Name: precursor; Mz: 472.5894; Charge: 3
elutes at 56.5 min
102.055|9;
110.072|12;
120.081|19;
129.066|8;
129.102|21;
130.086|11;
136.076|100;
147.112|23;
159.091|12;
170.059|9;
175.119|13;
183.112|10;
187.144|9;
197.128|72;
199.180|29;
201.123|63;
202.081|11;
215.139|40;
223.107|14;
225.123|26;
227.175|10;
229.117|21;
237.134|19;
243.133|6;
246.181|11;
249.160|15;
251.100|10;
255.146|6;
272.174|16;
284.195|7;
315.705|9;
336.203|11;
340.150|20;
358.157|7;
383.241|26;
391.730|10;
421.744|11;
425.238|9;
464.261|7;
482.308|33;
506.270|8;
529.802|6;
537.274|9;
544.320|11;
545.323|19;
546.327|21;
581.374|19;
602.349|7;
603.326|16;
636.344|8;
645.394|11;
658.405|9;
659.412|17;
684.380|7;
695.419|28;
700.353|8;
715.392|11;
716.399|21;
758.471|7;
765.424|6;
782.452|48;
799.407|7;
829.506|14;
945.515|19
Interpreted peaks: 136.076 imm. Y; 201.123 int(LD-CO); 782.452 y7; 215.139 a2; 482.308 y4; 695.419 y6; 383.241 y3; 225.123 b2-H2O; 147.112 y1; 129.102 y1-H2O; 229.117 int(LD); 340.150 b3-H2O; 945.515 y8; 237.134 int(VH); 581.374 y5; 223.107 int(YS-CO); 110.072 imm. H; 246.181 y2; 130.086 y1-NH3; 202.081 int(SN); 336.203 int(VVH); 251.100 int(YS); 391.730 y7^2; 102.055 a1; 464.261 y8-H2O^2; 358.157 b3; 243.133 b2; 765.424 y7-NH3; 529.802 y9^2
Interpretation: ELDLYSNVVHVK
Confidence: near certain, 99%
Elemental formula: C64H102N16O20; Theoretical neutral mass: 1414.7456 Da; Mass error: +0.5 ppm; Matched intensity: 57%; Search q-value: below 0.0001; Protein: Isocitrate dehydrogenase [NAD] subunit, mitochondrial (A0A7M7QYD1); Residues: 127-138

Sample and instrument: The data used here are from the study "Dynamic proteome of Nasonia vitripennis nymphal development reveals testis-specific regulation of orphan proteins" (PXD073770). The sample comes from Nasonia vitripennis. Protein cleavage by trypsin. Mass spectrometer: Q Exactive HF.